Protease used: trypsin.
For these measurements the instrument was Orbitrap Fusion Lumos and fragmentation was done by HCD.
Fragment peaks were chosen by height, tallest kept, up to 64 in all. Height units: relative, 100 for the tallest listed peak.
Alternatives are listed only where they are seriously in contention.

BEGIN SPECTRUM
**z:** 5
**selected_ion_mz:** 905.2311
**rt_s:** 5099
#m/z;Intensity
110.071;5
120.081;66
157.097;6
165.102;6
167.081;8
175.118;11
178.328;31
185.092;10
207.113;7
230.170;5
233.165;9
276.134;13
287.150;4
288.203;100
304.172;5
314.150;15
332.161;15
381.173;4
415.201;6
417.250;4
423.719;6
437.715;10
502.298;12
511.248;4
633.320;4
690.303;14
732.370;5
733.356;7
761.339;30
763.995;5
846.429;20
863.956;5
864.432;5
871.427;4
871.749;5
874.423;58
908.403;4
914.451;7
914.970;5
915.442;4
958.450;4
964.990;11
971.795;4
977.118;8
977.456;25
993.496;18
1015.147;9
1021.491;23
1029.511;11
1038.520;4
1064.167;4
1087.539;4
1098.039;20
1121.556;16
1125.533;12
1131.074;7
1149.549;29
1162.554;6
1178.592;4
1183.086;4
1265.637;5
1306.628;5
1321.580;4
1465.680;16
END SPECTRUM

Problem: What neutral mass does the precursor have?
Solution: Multiplying (m/z − 1.00728) by 5 gives a neutral mass of 4521.119 Da.

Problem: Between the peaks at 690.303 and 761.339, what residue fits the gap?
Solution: With a residue mass of 71.037, alanine (A) matches the gap of 71.036.

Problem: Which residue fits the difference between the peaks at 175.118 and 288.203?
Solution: Measured gap 113.085 versus residue mass 113.084: a match to leucine or isoleucine (L/I).

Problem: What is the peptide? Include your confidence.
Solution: FRC[Carbamidomethyl]PEALFQPSFLGMESC[Carbamidomethyl]GIHETTFNSIMK[TMT6plex]C[Carbamidomethyl]DVDIR - 0.99

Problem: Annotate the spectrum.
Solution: 175.118 -> y1, 288.203 -> y2, 502.298 -> y4, 964.990 -> y14²⁺, 1029.511 -> y15²⁺, 1098.039 -> y16²⁺, 732.370 -> y16³⁺, 1183.086 -> y18²⁺, 1306.628 -> y20²⁺, 871.427 -> y20³⁺, 977.118 -> y23³⁺, 304.172 -> b2, 690.303 -> b5, 761.339 -> b6, 381.173 -> b6²⁺, 874.423 -> b7, 437.715 -> b7²⁺, 1021.491 -> b8, 511.248 -> b8²⁺, 1149.549 -> b9, 287.150 -> b2-NH3, 846.429 -> a7, 993.496 -> a8, 1121.556 -> a9, 157.097 -> internal-PS-CO, 167.081 -> internal-PS-H2O, 185.092 -> internal-PS, 276.134 -> internal-FQ, 314.150 -> internal-PSF-H2O, 332.161 -> internal-PSF, 633.320 -> internal-K[TMT6plex]C[Carbamidomethyl]D, 110.071 -> imm(H), 120.081 -> imm(F), 230.170 -> tag ion, 977.456 -> y23³⁺ M+1

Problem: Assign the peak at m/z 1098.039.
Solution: Peak m/z 1098.039 -> y16²⁺: the last 16 residues (HETTFNSIMKCDVDIR), charge 2+.

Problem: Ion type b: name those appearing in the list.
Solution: b2, b5, b6, b7, b8 and b9.

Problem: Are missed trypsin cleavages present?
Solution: The enzyme failed to cut after R2 and K30, giving a count of 2.